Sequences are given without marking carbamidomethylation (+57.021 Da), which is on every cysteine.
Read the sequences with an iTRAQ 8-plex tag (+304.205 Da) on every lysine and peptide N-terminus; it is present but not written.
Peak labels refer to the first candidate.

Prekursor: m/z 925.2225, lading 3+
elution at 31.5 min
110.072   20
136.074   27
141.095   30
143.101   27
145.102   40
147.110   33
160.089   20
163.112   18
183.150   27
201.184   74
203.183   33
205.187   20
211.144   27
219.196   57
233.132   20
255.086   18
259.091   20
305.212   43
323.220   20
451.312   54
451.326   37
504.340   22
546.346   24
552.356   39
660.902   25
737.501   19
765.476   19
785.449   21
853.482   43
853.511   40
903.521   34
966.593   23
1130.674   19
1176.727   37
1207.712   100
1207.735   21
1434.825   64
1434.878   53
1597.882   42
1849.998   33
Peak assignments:
* 451.312 = y1 +K
* 552.356 = y2 +T
* 853.482 = y5 +SDV
* 966.593 = y6 +I
* 1176.727 = y8 +PL
* 737.501 = b1 +K
* 1207.735 = b7
* 660.902 = b8++ +L
* 1434.878 = b9 +N
* 1597.882 = b10 +Y
* 136.074 = immonium Y
* 305.212 = cleaved tag
Interpretation: KAGGLGDLNYPLISDVTK [0.99]
Modifications: only the fixed ones
Formula: C104[13C]21H209N30[15N]3O36
Theoretical neutral mass: 2772.6154 Da
Matched intensity: 32%
Cleavages seen: 9 of 17
Protein's organism: Arachis hypogaea
Residues whose order the peaks leave open: A2-D7, P11-L12, S14-V16

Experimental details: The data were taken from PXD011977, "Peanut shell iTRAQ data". Sample species: Arachis hypogaea. Recorded for this sample: run type: fraction series; material: shell; extract: high-pH reversed-phase peptide fraction; itraq channels: mixed treatment conditions. The protein sample was treated with trypsin for digestion. MS used: TripleTOF 5600.